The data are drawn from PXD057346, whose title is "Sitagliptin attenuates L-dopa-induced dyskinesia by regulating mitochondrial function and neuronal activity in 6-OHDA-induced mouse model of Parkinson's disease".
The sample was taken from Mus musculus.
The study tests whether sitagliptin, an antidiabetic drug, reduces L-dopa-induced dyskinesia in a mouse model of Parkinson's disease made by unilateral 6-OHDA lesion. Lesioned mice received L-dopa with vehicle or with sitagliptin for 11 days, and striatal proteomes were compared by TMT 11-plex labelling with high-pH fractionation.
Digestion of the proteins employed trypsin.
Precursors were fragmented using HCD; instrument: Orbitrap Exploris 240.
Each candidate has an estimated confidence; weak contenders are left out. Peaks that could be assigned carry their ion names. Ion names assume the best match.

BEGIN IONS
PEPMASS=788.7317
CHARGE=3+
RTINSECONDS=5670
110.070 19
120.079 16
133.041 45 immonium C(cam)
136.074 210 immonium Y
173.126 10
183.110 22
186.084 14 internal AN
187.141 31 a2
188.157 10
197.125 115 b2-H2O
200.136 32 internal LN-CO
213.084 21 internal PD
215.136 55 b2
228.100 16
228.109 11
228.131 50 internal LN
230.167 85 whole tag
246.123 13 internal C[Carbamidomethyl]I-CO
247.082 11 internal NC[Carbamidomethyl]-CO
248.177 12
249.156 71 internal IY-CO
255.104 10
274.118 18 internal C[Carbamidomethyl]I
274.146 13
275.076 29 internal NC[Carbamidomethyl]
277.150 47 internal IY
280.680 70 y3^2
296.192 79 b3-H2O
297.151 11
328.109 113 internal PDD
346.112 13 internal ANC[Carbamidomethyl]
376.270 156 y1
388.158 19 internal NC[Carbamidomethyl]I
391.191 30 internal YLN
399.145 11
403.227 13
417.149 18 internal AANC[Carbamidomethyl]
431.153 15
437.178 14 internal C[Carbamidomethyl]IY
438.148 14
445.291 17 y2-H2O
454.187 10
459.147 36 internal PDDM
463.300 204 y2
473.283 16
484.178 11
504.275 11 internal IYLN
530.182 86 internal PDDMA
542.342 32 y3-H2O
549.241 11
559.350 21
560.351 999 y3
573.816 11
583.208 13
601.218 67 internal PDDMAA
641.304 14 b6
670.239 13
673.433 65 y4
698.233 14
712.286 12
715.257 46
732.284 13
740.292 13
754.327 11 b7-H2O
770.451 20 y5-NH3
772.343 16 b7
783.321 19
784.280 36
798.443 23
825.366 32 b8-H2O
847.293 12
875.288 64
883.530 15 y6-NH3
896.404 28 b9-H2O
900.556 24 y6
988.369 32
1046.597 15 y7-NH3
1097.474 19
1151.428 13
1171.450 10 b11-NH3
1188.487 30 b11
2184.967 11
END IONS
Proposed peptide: LTVPDDMAANC[Carbamidomethyl]IYLNIPSK[TMT6plex]
Assignment confidence: secure, 99%
Elemental formula: C101[13C]4H171N24[15N]O32S2 | Mass error: -14.2 ppm | Share of listed intensity explained: 83% | Bond coverage: 9 of 18 | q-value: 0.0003 | Taxon: Mus musculus | Measured neutral mass: 2363.173 Da